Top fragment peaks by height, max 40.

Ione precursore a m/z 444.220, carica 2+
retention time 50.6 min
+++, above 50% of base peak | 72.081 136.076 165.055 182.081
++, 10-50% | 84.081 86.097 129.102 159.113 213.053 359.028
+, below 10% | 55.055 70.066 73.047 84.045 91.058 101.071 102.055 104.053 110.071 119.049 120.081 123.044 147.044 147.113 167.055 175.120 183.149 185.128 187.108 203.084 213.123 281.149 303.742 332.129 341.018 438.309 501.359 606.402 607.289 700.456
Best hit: unknown
Precursor neutral mass: 886.425 Da

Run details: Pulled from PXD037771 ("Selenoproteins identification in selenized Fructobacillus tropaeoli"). Sample from Fructobacillus tropaeoli. Recorded for this sample: strain: CRL 2034; material: cell-free extract; medium: MRSf; time: 24 h growth; extract: size-exclusion chromatography selenium peak fraction, trypsin digest. Proteolysis: trypsin. Fragmentation by HCD; spectra measured on Q Exactive HF.